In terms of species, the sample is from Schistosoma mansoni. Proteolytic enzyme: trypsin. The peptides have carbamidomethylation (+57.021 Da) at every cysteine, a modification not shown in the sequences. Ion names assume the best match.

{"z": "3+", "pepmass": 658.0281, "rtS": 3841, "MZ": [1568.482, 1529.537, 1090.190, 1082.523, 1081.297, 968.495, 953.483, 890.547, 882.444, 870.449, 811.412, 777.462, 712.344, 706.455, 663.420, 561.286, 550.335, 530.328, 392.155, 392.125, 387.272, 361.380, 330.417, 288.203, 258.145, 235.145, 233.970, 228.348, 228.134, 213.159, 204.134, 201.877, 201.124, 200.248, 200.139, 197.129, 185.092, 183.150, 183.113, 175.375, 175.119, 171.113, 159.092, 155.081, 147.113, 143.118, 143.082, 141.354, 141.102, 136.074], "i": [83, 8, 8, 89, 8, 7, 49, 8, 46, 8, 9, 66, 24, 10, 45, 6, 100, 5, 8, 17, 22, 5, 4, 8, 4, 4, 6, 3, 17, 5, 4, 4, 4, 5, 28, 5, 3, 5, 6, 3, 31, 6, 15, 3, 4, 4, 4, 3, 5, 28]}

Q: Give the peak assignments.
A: imm Y 136.074, int. AA 143.082, int. AV-CO 143.118, int. AV 171.113, y1 175.119, a2 185.092, int. LN-CO 200.139, int. VI 213.159, int. LN 228.134, y2 288.203, y3 387.272, y4 550.335, y5 663.420, b7 712.344, y6 777.462, b8 811.412, b9 882.444, y7 890.547, b10 953.483, b11 1082.523

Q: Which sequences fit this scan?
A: [Gln->pyro-Glu]-QTPPPHAVAAELNIYVIR, 0.99

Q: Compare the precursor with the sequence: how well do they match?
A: The mass error is +2.4 ppm, as the calculated m/z is 658.0265.